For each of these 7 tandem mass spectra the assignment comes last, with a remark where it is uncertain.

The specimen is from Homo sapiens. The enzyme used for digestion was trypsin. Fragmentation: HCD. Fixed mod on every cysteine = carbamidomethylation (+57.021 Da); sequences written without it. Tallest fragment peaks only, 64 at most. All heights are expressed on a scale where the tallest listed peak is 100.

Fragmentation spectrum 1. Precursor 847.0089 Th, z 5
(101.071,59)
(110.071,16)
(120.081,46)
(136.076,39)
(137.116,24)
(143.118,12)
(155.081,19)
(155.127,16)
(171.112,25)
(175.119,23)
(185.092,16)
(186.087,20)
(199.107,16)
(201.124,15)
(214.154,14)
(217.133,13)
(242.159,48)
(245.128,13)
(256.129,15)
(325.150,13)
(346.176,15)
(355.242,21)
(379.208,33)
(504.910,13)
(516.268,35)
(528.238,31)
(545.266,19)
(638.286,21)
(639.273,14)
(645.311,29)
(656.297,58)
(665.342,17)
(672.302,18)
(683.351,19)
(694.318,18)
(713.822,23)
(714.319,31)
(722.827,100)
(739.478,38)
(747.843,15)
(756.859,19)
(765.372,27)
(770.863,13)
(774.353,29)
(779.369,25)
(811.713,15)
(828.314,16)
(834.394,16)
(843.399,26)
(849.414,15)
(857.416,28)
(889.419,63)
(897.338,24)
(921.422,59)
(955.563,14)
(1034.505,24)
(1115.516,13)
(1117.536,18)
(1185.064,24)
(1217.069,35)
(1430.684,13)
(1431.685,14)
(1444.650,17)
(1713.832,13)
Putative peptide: TPFVTHPGYDTGNGIQLPGTSGQQPSVGQQM[Oxidation]IFEEHGFR (confidence 90%)
Modifications: oxidation on M31
Monoisotopic mass: 4229.9865 Da
Order not shown by the fragments: T1-P2, V4-H6, P7-D10, T11-N13, P18-Q24, P25-V27, G28-M31, G37-F38
Peaks accounted for: 175.119 = y1+, 379.208 = y3+, 516.268 = y4+, 645.311 = y5+, 774.353 = y6+, 921.422 = y7+, 1034.505 = y8+, 747.843 = y12++, 889.419 = y15++, 1217.069 = y22++, 811.713 = y22+++, 849.414 = y23+++, 199.107 = b2+, 346.176 = b3+, 683.351 = b6+, 1115.516 = b10+, 694.318 = b13++, 1444.650 = b14+, 722.827 = b14++, 779.369 = b15++, 843.399 = b16++, 1117.536 = y9-CH4SO+, 1430.684 = y12-CH4SO+, 1713.832 = y15-CH4SO+, 857.416 = y15-CH4SO++, 1185.064 = y22-CH4SO++, 665.342 = b6-H2O+, 713.822 = b14-H2O++, 714.319 = b14-NH3++, 770.863 = b15-NH3++, 834.394 = b16-H2O++, 171.112 = a2+, 155.081 = int PG, 185.092 = int PS, 186.087 = int GQ, 201.124 = int VT, 217.133 = int PF-CO, 245.128 = int PF, 256.129 = int PGT, 528.238 = int PGTSGQ, 101.071 = imm Q, 110.071 = imm H, 120.081 = imm F, 136.076 = imm Y, 1431.685 = y12-CH4SO+ M+1

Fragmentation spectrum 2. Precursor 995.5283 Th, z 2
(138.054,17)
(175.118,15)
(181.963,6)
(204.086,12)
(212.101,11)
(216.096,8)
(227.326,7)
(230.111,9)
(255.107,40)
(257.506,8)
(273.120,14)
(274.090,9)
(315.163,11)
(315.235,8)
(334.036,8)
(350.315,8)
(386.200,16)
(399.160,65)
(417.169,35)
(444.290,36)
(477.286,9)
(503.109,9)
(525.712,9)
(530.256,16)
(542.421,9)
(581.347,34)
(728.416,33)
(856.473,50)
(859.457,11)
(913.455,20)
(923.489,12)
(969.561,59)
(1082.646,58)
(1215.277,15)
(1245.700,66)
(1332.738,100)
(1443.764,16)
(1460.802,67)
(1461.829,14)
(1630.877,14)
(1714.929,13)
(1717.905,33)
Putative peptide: [Carbamyl]-TQSGLQSYLLQFHGLVR (confidence 99%)
Modifications: carbamylation on the N-terminus
Monoisotopic mass: 1989.0432 Da
Order not shown by the fragments: G14-V16
Peaks accounted for: 175.118 = y1+, 444.290 = y4+, 581.347 = y5+, 728.416 = y6+, 856.473 = y7+, 969.561 = y8+, 1082.646 = y9+, 1245.700 = y10+, 1332.738 = y11+, 1460.802 = y12+, 1630.877 = y14+, 1717.905 = y15+, 859.457 = y15++, 923.489 = y16++, 273.120 = b2+, 417.169 = b4+, 530.256 = b5+, 1443.764 = y12-NH3+, 255.107 = b2-H2O+, 399.160 = b4-H2O+, 216.096 = int QS, 386.200 = int QSGL

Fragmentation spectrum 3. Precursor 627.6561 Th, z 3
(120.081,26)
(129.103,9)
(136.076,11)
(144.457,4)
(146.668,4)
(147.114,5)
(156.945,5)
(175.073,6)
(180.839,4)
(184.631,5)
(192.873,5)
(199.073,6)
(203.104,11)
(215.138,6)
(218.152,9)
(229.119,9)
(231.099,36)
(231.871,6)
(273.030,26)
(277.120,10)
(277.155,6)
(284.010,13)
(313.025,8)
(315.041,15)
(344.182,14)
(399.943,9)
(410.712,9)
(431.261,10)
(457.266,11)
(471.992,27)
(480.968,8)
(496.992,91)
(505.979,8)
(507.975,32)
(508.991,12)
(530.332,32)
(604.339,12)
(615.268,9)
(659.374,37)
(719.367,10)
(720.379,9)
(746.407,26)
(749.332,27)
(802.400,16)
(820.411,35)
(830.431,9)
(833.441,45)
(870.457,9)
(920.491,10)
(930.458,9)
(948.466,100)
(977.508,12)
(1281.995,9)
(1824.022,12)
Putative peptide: TELLFDTIDSSEVNVAK (confidence 99%)
Modifications: none
Monoisotopic mass: 1879.9415 Da
Order not shown by the fragments: T1-E2, N14-V15
Peaks accounted for: 147.114 = y1+, 218.152 = y2+, 431.261 = y4+, 530.332 = y5+, 659.374 = y6+, 746.407 = y7+, 833.441 = y8+, 948.466 = y9+, 231.099 = b2+, 344.182 = b3+, 457.266 = b4+, 604.339 = b5+, 719.367 = b6+, 820.411 = b7+, 129.103 = y1-H2O+, 930.458 = y9-H2O+, 802.400 = b7-H2O+, 203.104 = a2+, 175.073 = int SS, 215.138 = int TI, 229.119 = int ID, 120.081 = imm F

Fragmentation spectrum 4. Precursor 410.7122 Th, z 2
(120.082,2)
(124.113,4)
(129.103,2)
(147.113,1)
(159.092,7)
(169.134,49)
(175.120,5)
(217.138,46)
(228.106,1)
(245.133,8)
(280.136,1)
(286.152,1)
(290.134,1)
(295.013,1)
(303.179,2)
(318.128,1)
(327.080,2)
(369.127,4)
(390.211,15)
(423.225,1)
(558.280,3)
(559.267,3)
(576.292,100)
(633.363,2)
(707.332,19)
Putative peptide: IMWSQR (confidence 90%) or LMWSQR (confidence 5%)
Leucine and isoleucine cannot be told apart here.
Modifications: none
Monoisotopic mass: 819.4061 Da
Order not shown by the fragments: none
Peaks accounted for for the leading candidate: 175.120 = y1+, 303.179 = y2+, 390.211 = y3+, 576.292 = y4+, 707.332 = y5+, 245.133 = b2+, 286.152 = y2-NH3+, 558.280 = y4-H2O+, 559.267 = y4-NH3+, 280.136 = y4-NH3++, 217.138 = a2+, 290.134 = int MW-CO, 318.128 = int MW, 159.092 = imm W

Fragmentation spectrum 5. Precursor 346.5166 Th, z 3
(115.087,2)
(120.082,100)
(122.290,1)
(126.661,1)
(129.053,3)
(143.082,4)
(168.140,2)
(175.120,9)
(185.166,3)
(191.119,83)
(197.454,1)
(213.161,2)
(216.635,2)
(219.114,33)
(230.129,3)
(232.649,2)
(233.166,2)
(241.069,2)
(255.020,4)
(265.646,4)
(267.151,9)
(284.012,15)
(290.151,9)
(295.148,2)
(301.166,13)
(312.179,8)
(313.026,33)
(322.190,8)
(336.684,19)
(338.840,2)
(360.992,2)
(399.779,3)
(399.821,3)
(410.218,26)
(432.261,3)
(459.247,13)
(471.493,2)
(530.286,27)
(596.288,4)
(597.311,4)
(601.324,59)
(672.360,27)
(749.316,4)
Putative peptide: AFFAAAFHR (confidence 99%)
Modifications: none
Monoisotopic mass: 1036.5243 Da
Order not shown by the fragments: A1-F2
Peaks accounted for: 175.120 = y1+, 312.179 = y2+, 459.247 = y3+, 230.129 = y3++, 530.286 = y4+, 265.646 = y4++, 601.324 = y5+, 301.166 = y5++, 672.360 = y6+, 336.684 = y6++, 410.218 = y7++, 219.114 = b2+, 191.119 = a2+, 115.087 = int AA-CO, 143.082 = int AA, 290.151 = int FAA, 120.082 = imm F

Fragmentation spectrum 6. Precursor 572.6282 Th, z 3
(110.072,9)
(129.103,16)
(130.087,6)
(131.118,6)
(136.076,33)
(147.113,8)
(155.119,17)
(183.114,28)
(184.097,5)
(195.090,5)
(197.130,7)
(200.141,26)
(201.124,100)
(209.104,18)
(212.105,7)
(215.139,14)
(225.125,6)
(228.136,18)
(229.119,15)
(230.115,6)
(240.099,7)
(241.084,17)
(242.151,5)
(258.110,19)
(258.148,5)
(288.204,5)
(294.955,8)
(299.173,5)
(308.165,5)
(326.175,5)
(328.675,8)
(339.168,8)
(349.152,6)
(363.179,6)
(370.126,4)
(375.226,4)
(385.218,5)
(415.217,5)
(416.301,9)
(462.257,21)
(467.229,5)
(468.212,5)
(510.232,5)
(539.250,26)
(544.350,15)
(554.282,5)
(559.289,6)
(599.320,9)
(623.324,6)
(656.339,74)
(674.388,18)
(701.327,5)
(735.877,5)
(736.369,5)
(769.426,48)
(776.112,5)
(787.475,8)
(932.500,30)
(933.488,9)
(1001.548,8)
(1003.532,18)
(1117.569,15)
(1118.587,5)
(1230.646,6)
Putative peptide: N[Deamidated]LQEINAYIGHSVEK (confidence 50%) or NLQ[Deamidated]EINAYIGHSVEK (confidence 25%) or NLQEINAYIGHSVEK picked at isotope +1 (confidence 20%)
Peaks accounted for for the leading candidate: 147.113 = y1+, 375.226 = y3+, 462.257 = y4+, 599.320 = y5+, 656.339 = y6+, 328.675 = y6++, 769.426 = y7+, 385.218 = y7++, 932.500 = y8+, 1003.532 = y9+, 559.289 = y10++, 1230.646 = y11+, 229.119 = b2+, 1117.569 = b10+, 129.103 = y1-H2O+, 130.087 = y1-NH3+, 258.148 = y2-H2O+, 735.877 = y13-NH3++, 339.168 = b3-H2O+, 468.212 = b4-H2O+, 201.124 = a2+, 195.090 = int GH, 200.141 = int IN-CO, 228.136 = int IN, 230.115 = int QE-CO, 240.099 = int QE-H2O, 242.151 = int LQ, 258.110 = int QE, 299.173 = int INA, 349.152 = int NAY, 110.072 = imm H, 136.076 = imm Y

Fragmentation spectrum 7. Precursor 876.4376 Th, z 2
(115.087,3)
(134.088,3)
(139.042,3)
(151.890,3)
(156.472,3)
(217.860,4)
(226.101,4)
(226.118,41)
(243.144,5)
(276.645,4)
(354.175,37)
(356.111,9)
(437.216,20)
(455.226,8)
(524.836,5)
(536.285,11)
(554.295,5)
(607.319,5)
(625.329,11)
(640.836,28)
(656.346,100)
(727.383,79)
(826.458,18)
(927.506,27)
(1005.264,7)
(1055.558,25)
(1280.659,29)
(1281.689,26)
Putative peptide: QDEVPQQTVAPQQQR (confidence 90%)
Modifications: none
Monoisotopic mass: 1750.8598 Da
Order not shown by the fragments: Q1-V4, P5-Q6, P11-R15
Peaks accounted for: 656.346 = y5+, 727.383 = y6+, 826.458 = y7+, 927.506 = y8+, 1055.558 = y9+, 1280.659 = y11+, 640.836 = y11++, 356.111 = b3-NH3+, 226.118 = int PQ, 354.175 = int PQQ, 455.226 = int PQQT, 554.295 = int PQQTV, 625.329 = int PQQTVA